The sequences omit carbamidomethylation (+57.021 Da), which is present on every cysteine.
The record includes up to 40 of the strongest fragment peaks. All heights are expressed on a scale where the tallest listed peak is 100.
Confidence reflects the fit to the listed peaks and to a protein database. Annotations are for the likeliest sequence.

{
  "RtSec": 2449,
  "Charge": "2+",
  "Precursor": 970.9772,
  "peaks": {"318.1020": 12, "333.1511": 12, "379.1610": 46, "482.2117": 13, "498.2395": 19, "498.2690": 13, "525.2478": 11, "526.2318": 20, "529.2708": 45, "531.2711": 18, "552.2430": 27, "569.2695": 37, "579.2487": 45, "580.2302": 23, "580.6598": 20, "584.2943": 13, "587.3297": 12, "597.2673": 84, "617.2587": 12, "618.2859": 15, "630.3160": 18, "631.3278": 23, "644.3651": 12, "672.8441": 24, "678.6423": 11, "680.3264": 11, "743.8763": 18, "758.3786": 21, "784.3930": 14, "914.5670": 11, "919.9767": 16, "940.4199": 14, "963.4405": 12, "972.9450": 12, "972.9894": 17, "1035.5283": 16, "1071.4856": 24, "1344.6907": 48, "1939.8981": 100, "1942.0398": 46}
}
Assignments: 379.1610 is b3, 526.2318 is b4, 529.2708 is y4, 569.2695 is a5, 579.2487 is b5-H2O, 580.2302 is b5-NH3, 597.2673 is b5, 630.3160 is y5, 672.8441 is y11++, 758.3786 is y6, 1344.6907 is y11
Likeliest peptide: TYNFAPVNYIQTPQER
P(correct): 90%
Mods: none
Molecular formula: C88H129N23O27
Theoretical neutral mass: 1939.9428 Da
Explained intensity: 43%
Backbone bonds with an ion: 6 of 15
Protein's organism: Caulobacter vibrioides
Peptide ends: one end was not made by the enzyme

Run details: The sample was taken from Caulobacter vibrioides NA1000. Sample conditions: strain: NA1000; medium: PYE. Peptides were generated by digestion with trypsin. These spectra were measured on timsTOF Pro.